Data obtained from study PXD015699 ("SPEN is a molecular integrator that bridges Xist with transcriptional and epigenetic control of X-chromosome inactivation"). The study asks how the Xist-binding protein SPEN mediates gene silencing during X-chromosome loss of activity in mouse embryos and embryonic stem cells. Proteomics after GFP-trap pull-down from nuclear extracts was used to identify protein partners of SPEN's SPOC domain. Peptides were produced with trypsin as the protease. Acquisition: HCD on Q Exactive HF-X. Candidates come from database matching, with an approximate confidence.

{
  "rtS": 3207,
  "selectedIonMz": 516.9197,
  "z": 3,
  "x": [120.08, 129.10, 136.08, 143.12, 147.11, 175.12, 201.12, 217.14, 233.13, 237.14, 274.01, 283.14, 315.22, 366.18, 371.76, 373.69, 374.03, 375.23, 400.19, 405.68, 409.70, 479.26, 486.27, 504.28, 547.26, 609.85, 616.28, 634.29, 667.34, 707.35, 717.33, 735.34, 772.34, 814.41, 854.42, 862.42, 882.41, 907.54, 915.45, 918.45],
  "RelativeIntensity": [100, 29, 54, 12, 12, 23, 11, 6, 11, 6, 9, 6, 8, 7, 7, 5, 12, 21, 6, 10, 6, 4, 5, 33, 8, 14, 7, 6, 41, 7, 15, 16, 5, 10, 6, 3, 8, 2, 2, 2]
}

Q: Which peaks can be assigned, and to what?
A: y1 +R = 175.12; y3 +SL = 375.23; y4 +E = 504.28; y5 +Y = 667.34; y6 +F = 814.41; y7 +T = 915.45; b3 +NRE = 400.19; b4 +F = 547.26; b5 +S = 634.29; b6 +T = 735.34; b7 +F = 882.41; y4-H2O = 486.27; b5-H2O = 616.28; b6-H2O = 717.33; a6 = 707.35; a7 = 854.42; internal SL = 201.12; Imm-F = 120.08; Imm-Y = 136.08

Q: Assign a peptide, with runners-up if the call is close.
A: NREFSTFYESLR, secure

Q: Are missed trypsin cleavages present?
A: 1; cleavage was missed after R2.

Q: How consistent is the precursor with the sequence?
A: We calculate m/z 516.9196, so the error is +0.3 ppm.

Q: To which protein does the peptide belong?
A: Serine-protein kinase ATM (Atm, Q62388), residues 2143 to 2154.

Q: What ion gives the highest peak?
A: The ion Imm-F gives the peak at m/z 120.08; it corresponds to the immonium ion of phenylalanine.